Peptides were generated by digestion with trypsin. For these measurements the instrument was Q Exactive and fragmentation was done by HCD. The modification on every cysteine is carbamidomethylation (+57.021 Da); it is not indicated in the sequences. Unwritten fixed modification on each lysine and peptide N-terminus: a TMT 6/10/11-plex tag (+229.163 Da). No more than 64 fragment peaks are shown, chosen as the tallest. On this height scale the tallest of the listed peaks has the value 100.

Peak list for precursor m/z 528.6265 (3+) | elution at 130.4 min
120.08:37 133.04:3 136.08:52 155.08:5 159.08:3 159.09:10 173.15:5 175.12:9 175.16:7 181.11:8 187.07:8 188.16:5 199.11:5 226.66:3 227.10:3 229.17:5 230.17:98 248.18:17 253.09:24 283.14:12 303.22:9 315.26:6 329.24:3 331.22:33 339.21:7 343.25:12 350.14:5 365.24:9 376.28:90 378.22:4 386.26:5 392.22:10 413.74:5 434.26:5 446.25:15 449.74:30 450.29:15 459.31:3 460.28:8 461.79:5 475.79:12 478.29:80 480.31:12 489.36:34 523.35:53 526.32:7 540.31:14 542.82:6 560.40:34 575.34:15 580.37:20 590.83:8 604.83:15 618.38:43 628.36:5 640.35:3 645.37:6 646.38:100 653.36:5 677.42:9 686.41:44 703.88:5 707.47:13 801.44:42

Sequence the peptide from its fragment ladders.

The precursor, m/z 528.6265 with charge state 3+, has neutral mass 1582.858 Da.

y series read C-terminus first; origin at water plus a proton (19.018):
y1 376.28: +357.26 = K(+229.16)
y2 523.35: +147.07 = F
y3 686.41: +163.06 = Y
y4 801.44: +115.03 = D
From: last y ion; to: whole peptide (MH+); difference: 782.42 = a gap, not read here

The b ions, taken from the N-terminus, build up from a proton (1.007):
b1 331.22: +330.21 = T with the terminal +229.16
b2 478.29: +147.07 = F
b3 575.34: +97.05 = P
b4 646.38: +71.04 = A

The complement of y 801.44 lies 137.05 from b 646.38: H

Spectrum assigned to TFPAHDYFK (calc. 1582.855 Da).

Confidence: very high, 99%
Ion assignments: 376.28 = y1 +K; 523.35 = y2 +F; 686.41 = y3 +Y; 801.44 = y4 +D; 331.22 = b1 +T; 478.29 = b2 +F; 575.34 = b3 +P; 646.38 = b4 +A; 392.22 = b5^2 +H; 449.74 = b6^2 +D; 460.28 = b2-18; 628.36 = b4-18; 303.22 = a1; 450.29 = a2; 618.38 = a4; 253.09 = int HD; 120.08 = imm F; 136.08 = imm Y; 230.17 = cleaved tag